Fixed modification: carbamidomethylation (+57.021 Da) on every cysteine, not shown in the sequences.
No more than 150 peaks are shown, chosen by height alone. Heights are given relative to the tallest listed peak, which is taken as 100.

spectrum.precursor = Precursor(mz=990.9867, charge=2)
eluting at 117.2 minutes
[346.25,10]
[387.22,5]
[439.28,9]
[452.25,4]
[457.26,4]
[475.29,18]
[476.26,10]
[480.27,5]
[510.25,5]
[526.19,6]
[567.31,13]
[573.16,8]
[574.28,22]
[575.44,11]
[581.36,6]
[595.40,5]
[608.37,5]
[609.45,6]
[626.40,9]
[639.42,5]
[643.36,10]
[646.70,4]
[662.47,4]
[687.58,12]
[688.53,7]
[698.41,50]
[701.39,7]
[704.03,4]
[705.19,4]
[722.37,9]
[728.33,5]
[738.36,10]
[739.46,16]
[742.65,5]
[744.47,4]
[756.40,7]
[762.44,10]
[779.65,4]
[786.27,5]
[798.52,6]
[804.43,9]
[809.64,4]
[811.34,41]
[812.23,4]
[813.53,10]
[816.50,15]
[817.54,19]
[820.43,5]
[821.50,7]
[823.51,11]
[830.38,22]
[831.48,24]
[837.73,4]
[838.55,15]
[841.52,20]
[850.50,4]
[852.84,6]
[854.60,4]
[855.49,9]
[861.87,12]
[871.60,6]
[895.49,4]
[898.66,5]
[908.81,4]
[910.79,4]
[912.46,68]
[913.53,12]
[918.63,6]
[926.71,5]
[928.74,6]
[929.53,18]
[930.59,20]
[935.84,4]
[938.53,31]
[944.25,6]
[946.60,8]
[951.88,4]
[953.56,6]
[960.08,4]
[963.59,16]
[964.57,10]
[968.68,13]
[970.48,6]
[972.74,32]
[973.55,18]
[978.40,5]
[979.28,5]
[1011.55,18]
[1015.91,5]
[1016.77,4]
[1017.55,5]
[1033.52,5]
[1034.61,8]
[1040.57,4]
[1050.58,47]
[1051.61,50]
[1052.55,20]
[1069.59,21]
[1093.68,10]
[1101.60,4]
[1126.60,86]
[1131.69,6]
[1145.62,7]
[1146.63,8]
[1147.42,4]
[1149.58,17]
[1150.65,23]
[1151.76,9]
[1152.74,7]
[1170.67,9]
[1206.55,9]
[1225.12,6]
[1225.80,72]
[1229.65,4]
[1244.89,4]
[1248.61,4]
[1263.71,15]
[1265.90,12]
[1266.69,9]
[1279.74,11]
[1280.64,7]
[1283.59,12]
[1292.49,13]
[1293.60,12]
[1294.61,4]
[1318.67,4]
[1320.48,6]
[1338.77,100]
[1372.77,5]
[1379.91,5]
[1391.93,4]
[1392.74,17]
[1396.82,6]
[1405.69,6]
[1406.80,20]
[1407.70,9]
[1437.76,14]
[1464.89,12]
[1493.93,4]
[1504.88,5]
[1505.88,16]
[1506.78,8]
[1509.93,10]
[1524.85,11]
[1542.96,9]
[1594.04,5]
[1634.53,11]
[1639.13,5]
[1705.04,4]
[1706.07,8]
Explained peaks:
  452.25 y_3
  567.31 y_4
  698.41 y_5
  811.34 y_6
  912.46 y_7
  1011.55 y_8
  1126.60 y_9
  1225.80 y_10
  1338.77 y_11
  1437.76 y_12
  1524.85 y_13
  457.26 b_4
  643.36 b_6
  756.40 b_7
  855.49 b_8
  970.48 b_9
  1069.59 b_10
  1170.67 b_11
  895.49 y_7-NH3
  439.28 b_4-H2O
  626.40 b_6-NH3
  738.36 b_7-H2O
  739.46 b_7-NH3
  838.55 b_8-NH3
  953.56 b_9-NH3
  1051.61 b_10-H2O
  1396.82 b_13-H2O
  812.23 y_6 iso1
  913.53 y_7 iso1
What it could be: {"VNENSVIVDVTIMDNYR": 0.99}
Mods: none
Share of listed intensity explained: 38%
Bond coverage: 11 of 16
Species: Bacillus subtilis
Measured neutral mass: 1979.959 Da
Order taken from the database: V1-N4, N15-R17

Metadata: Organism: Bacillus subtilis subsp. subtilis str. 168. Sample details: strain: 168 trp+; material: cells; extract: trypsin digest; method: LTQ Orbitrap Elite, CID. The enzyme used for digestion was trypsin. Method used for fragmentation: CID. The fragment scans are low resolution (about ±0.5 m/z).